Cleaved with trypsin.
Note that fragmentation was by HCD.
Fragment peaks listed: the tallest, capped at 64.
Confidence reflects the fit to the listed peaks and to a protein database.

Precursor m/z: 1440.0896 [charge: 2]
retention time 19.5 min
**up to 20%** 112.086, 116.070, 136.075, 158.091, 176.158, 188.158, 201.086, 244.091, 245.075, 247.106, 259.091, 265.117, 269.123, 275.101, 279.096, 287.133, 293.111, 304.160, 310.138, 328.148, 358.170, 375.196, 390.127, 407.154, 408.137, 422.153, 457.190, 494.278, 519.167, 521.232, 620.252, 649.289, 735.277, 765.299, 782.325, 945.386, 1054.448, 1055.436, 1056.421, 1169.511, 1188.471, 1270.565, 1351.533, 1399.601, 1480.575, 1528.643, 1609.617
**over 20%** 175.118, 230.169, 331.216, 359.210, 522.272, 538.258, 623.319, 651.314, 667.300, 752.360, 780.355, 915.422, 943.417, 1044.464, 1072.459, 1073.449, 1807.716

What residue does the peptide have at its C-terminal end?
Arginine (R).

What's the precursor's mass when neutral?
2878.165 Da, i.e. (m/z − 1.00728) × 2.

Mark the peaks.
y1 +R (175.118), y2 +E (304.160), y3 +A (375.196), y4 +Y (538.258), y5 +E (667.300), y6 +D (782.325), y7 +Y (945.386), y8 +Q (1073.449), y9 +D (1188.471), y10 +Y (1351.533), y11 +E (1480.575), y12 +E (1609.617), y14 +PT (1807.716), b1 +[+229.1629]-E (359.210), b2 +Y (522.272), b3 +E (651.314), b4 +E (780.355), b5 +Y (943.417), b6 +E (1072.459), b7 +P (1169.511), b8 +T (1270.565), b9 +E (1399.601), b10 +E (1528.643), y1-NH3 (158.091), y2-NH3 (287.133), y3-NH3 (358.170), y4-NH3 (521.232), y5-H2O (649.289), y6-NH3 (765.299), y8-H2O (1055.436), y8-NH3 (1056.421), b6-H2O (1054.448), a1 (331.216), a2 (494.278), a3 (623.319), a4 (752.360), a5 (915.422), a6 (1044.464), internal AE (201.086), internal DQ (244.091), internal DE (245.075), internal EE (259.091), internal YE-CO (265.117), internal YE-H2O (275.101), internal YD (279.096), internal YE (293.111), internal EPT-H2O (310.138), internal EPT (328.148), internal EYD-H2O (390.127), internal YDQ (407.154), internal EYD (408.137), internal YEE (422.153), internal EPTE (457.190), internal PTEEY (620.252), internal PTEEYD (735.277), Imm-R-NH3 (112.086), Imm-Y (136.075), tag ion (230.169)

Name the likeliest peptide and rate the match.
[+229.1629]-EYEEYEPTEEYDQYDEYAER - 99%